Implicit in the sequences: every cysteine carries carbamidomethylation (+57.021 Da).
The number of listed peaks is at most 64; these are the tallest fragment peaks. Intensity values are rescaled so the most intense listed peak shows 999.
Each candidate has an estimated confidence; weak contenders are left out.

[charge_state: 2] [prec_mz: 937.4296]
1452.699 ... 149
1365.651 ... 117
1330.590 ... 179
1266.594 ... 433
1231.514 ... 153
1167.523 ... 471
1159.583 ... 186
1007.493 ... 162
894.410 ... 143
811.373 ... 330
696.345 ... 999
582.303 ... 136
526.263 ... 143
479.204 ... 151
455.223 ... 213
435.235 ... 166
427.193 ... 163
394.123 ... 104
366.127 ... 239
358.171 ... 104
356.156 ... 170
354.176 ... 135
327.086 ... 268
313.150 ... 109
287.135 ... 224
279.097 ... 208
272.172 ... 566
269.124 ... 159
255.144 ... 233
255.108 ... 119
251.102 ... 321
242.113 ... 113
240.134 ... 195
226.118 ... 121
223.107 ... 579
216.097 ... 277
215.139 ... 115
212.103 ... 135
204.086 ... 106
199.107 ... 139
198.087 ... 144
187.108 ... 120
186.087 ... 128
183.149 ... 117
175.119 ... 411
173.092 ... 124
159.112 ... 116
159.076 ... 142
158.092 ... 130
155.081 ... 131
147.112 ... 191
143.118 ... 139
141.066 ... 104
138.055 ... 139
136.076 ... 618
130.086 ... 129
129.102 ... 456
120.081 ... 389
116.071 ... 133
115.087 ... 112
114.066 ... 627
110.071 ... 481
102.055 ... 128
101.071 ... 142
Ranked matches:
* ATGGASVVCLM(ox)N(deam)NFYPR, 95%
Modifications: oxidation on M11 and deamidation on N12; Theoretical neutral mass: 1872.8499 Da; Precursor mass error: -2.8 ppm; Intensity explained: 51%; Bond coverage: 11 of 16; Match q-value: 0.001; Measured neutral mass: 1872.845 Da; Order not shown by the fragments: A1-T2, S6-V7, C9-M11
Marked peaks:
- y5+, 696.345
- immonium Y, 136.076
- y2+, 272.172
- y9-CH4SO+, 1167.523
- y10-CH4SO+, 1266.594
- y1+, 175.119
- immonium F, 120.081
- y6+, 811.373
- int(TGG), 216.097
- y2-NH3+, 255.144
- b4+, 287.135
- y10+, 1330.590
- y3+, 435.235
- b6-H2O+, 427.193
- y8-CH4SO+, 1007.493
- b4-H2O+, 269.124
- y9+, 1231.514
- y12-CH4SO+, 1452.699
- int(TGG-H2O), 198.087
- y7-CH4SO+, 894.410
- b7-H2O+, 526.263
- y4+, 582.303
- b3-H2O+, 212.103
- b2-H2O+, 155.081
- y1-NH3+, 158.092
- int(GGA), 186.087
- b2+, 173.092
- b5+, 358.171

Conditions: The origin of the sample is Rattus norvegicus. Scent marks, urine or clitoral gland extracts diluted in 25 mM ammonium bicarbonate, in-solution trypsin digestion; nanoLC C18 (50 cm) 3-40% acetonitrile gradient, Q Exactive or Q Exactive HF, DDA top-10 HCD, label-free quantification. Conditions of this sample: method: nanoLC-MS/MS, data-dependent acquisition, label-free. Protease: trypsin.